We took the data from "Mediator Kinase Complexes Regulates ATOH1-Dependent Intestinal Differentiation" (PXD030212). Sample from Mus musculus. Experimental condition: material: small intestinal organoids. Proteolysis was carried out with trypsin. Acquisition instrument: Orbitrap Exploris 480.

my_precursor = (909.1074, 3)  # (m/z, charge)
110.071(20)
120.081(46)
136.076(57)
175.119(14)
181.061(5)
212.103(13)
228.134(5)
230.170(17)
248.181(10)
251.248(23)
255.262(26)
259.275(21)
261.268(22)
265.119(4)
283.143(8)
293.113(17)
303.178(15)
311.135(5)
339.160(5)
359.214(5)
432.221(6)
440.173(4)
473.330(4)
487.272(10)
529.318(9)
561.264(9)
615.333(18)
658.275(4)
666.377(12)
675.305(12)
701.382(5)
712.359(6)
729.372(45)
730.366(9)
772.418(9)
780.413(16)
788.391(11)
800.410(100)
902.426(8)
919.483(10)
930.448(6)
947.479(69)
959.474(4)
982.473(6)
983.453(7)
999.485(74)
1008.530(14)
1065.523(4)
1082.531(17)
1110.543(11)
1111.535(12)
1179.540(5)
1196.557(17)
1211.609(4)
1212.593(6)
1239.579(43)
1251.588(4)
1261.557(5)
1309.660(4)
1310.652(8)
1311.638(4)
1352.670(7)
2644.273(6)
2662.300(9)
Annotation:
y1	175.119
y2	303.178
y3	432.221
y4	561.264
y5	675.305
y6	788.391
y7	902.426
y8	999.485
b1	359.214
b2	487.272
b3	615.333
b4	729.372
b5	800.410
b6	947.479
b7	1110.543
b8	1239.579
b9	1352.670
y5-NH3	658.275
y9-CH4SO	1082.531
b6-NH3	930.448
a4	701.382
a5	772.418
a6	919.483
internal PN	212.103
internal LN	228.134
internal YE-CO	265.119
internal YE	293.113
Imm-F	120.081
Imm-Y	136.076
whole tag	230.170
Best match: [+229.1629]-EQQNAFYEILNM[+15.9949]PNLNEEQR (prob. 99%)
Precursor mass error: -0.5 ppm | Cleavages seen: 17 of 19 | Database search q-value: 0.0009 | Source protein: Immunoglobulin G-binding protein A (spa, P38507)